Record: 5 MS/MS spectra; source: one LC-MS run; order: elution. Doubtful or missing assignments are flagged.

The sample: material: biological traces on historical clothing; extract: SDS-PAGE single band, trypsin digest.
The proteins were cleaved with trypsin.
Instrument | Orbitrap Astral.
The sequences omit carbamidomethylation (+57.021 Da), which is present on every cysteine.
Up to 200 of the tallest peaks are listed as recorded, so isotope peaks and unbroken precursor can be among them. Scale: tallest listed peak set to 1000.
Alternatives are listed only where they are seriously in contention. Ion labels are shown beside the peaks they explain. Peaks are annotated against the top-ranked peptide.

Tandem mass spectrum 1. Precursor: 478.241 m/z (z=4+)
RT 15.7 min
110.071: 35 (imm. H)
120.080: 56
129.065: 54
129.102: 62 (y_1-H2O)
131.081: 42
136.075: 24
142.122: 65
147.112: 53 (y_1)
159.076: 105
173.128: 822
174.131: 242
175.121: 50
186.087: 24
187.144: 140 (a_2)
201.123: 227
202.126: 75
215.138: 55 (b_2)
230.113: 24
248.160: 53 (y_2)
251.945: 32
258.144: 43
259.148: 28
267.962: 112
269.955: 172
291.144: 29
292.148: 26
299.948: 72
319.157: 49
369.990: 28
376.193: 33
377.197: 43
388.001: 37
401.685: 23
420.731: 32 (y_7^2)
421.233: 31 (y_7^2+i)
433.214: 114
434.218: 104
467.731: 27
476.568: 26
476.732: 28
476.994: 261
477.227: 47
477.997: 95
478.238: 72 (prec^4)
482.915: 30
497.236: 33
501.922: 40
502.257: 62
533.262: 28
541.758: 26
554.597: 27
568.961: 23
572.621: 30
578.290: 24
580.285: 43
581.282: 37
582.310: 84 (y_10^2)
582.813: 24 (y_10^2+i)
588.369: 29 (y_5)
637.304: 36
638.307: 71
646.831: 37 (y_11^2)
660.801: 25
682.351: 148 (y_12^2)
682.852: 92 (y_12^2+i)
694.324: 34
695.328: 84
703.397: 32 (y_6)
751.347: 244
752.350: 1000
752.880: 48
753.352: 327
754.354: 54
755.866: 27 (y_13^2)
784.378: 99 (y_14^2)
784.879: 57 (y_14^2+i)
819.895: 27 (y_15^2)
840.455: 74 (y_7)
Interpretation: ITGAGM(ox)AESHVHDVQITK [99%]
Modifications: oxidation on M6; Order not fixed by the main ion series: I1-T2, S9-V11, V14-I16

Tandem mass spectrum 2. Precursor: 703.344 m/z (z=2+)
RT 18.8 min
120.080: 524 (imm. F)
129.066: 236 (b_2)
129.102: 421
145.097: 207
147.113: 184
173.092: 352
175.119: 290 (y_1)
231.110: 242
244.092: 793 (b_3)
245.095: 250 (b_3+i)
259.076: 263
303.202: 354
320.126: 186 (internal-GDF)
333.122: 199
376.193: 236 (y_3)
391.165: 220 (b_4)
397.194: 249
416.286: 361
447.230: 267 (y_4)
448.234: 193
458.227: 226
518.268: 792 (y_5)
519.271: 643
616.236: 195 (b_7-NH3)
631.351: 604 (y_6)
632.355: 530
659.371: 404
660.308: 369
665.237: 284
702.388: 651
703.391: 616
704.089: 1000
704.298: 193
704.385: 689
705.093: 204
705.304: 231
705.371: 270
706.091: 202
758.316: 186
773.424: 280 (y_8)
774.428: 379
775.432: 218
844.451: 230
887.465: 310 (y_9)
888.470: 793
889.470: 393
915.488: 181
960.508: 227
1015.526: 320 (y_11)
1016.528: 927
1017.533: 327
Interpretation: AGDFGANAAIAASNR [99%]
Modifications: none; Order not fixed by the main ion series: A1-G2, G5-A6, S13-N14

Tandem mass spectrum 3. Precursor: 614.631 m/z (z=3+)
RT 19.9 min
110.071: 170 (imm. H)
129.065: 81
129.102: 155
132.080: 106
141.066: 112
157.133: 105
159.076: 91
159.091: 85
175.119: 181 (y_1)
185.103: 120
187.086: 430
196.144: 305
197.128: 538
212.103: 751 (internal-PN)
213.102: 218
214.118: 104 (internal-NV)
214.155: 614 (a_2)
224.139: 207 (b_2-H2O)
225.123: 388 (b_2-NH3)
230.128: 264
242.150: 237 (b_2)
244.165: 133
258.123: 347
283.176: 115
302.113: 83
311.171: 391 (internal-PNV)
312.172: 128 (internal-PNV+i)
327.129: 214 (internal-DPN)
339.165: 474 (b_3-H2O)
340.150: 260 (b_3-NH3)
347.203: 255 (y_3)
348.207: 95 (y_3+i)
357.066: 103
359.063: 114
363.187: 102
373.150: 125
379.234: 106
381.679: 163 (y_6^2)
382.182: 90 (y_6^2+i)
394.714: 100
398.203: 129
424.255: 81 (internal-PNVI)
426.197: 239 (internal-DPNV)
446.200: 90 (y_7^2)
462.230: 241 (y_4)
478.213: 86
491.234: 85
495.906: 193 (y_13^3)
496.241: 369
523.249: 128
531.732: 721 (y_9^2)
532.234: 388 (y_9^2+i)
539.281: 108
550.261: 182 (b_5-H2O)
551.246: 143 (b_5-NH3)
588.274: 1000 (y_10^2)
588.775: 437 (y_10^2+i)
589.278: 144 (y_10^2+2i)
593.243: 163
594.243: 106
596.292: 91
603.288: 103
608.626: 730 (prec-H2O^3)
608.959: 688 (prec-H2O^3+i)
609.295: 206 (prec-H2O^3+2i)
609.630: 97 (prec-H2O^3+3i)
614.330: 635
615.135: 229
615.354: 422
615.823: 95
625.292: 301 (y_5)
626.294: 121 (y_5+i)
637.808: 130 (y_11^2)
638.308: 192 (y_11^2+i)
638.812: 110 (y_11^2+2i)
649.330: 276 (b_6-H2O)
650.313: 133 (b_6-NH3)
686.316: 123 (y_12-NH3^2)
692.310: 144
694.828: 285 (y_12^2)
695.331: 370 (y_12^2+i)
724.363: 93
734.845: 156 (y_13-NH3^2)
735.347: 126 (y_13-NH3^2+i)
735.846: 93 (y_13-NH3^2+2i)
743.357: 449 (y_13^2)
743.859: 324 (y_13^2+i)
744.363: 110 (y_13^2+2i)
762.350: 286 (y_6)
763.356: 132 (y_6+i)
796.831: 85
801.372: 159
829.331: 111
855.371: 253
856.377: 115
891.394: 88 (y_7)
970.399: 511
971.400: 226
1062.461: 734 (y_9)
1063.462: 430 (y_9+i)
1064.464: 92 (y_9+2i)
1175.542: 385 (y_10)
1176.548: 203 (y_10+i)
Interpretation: QLDPNVIGNEHYDTAR [95%]
Modifications: none; Order not fixed by the main ion series: Q1-L2, G8-N9, T14-A15
Probable second peptide in the scan: AWDYVDDTDK, charge 2, m/z 614.26; its peaks: b_2 = 258.123, y_3 = 363.187, b_3 = 373.150, y_4 = 478.213, y_5 = 593.243, y_6 = 692.310, y_7 = 855.371, y_8 = 970.399

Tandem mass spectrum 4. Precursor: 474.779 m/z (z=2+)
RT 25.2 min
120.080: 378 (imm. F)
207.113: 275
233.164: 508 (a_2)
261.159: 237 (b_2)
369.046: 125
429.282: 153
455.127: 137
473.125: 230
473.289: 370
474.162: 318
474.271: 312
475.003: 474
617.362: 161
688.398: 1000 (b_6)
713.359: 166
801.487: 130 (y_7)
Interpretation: FLNLSINK [80%]; alternatively FLASEIIR [10%]
Different peptides fit this precursor.

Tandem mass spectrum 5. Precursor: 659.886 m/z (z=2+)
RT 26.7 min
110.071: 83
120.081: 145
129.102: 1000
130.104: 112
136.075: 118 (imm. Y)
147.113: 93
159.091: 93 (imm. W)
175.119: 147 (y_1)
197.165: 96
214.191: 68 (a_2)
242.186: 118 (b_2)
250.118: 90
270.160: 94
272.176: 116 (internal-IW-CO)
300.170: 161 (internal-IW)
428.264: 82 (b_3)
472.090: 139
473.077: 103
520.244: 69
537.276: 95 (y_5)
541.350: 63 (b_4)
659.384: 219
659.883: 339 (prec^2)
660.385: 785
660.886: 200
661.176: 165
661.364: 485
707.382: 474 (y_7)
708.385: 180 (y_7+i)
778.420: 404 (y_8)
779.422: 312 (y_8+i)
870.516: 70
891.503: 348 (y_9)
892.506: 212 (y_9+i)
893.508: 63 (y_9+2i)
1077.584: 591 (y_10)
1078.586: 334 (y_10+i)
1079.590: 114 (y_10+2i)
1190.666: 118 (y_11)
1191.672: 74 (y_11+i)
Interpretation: KIWLAGIGAYAR [85%]; alternatively KIWLAGLGAYAR [15%]
The sequence fits with Ile and with Leu.
Modifications: none; Order not fixed by the main ion series: G6-I7, G8-A11